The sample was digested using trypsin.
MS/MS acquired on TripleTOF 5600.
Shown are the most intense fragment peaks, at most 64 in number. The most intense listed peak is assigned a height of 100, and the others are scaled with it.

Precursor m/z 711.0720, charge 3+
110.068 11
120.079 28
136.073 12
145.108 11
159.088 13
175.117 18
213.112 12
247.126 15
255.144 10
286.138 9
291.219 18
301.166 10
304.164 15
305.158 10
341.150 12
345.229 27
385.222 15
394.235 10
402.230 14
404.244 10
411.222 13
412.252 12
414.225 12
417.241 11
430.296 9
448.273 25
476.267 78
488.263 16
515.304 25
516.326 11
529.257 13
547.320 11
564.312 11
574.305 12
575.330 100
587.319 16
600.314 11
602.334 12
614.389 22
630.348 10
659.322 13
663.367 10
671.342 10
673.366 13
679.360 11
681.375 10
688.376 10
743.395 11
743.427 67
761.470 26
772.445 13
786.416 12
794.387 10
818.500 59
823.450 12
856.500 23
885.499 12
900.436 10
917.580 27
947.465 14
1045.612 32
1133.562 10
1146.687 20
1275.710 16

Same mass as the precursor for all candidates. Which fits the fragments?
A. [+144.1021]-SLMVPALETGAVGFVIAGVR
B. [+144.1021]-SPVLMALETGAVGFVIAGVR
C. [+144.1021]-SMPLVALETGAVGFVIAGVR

A
The b and y ion matches total 11 for A, 8 for B and 8 for C.

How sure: very high, 99%
Identified fragments:
* 120.079 = F immonium
* 145.108 = whole tag
* 175.117 = y(1)
* 304.164 = internal VGF
* 345.229 = b(2)
* 385.222 = y(4)-NH3
* 411.222 = internal PALE
* 448.273 = a(3)
* 476.267 = b(3)
* 575.330 = b(4)
* 614.389 = y(6)
* 743.427 = b(6)
* 761.470 = y(7)
* 818.500 = y(8)
* 856.500 = b(7)
* 885.499 = y(18)-NH3++
* 1045.612 = y(11)
* 1275.710 = y(13)